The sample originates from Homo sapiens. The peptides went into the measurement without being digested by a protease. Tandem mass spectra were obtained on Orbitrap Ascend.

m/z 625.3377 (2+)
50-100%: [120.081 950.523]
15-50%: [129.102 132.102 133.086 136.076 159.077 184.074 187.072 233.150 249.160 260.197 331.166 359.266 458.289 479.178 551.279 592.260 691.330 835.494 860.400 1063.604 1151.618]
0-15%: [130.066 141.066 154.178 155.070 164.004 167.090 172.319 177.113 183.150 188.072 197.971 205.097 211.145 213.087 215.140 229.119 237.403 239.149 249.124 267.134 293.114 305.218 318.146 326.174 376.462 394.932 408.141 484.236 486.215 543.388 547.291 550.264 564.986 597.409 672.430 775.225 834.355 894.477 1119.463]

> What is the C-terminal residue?
Leucine or isoleucine [L/I].

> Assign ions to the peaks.
132.102 = y1 +L, 260.197 = y2 +K, 359.266 = y3 +V, 543.388 = y5 +AI, 672.430 = y6 +E, 835.494 = y7 +Y, 950.523 = y8 +D, 1063.604 = y9 +I, 187.072 = b2 +GE, 551.279 = b10-NH3^2, 159.077 = a2, 408.141 = internal DYE, 479.178 = internal DYEA, 136.076 = imm Y

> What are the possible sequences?
GEIDYEAIVKL
Match confidence: almost certain, 99%

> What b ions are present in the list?
b2.

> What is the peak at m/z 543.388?
The ion observed at m/z 543.388 is y5. It represents the last 5 residues (AIVKL), charge 1+.